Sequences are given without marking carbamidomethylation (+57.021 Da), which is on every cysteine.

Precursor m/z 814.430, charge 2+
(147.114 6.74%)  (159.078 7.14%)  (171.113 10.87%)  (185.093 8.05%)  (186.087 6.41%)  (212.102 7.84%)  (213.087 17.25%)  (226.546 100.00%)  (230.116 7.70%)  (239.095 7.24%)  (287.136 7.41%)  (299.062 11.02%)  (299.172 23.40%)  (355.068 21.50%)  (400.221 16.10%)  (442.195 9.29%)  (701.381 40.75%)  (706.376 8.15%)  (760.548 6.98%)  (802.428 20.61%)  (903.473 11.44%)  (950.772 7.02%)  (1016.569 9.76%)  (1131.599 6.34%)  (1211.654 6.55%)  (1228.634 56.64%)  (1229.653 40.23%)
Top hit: LGQTPDLTTPTDQLK (0.99)
PTMs: none | Theoretical neutral mass: 1626.8465 Da | Share of listed intensity explained: 55% | Source protein: Uncharacterized protein (FOMPIDRAFT_124342, S8F960) | Measured neutral mass: 1626.845 Da | Specificity: one end was not made by the enzyme
Fragment annotation: 147.114 -> y1; 701.381 -> y6; 802.428 -> y7; 903.473 -> y8; 1016.569 -> y9; 1131.599 -> y10; 1228.634 -> y11; 171.113 -> b2; 299.172 -> b3; 400.221 -> b4; 185.093 -> int. PD-CO; 186.087 -> int. GQ; 212.102 -> int. QT-H2O; 213.087 -> int. PD; 230.116 -> int. QT; 287.136 -> int. GQT; 442.195 -> int. QTPD

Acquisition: Sample species: Fomitopsis pinicola. Protein cleavage by trypsin. Spectra were acquired on Orbitrap Exploris 480.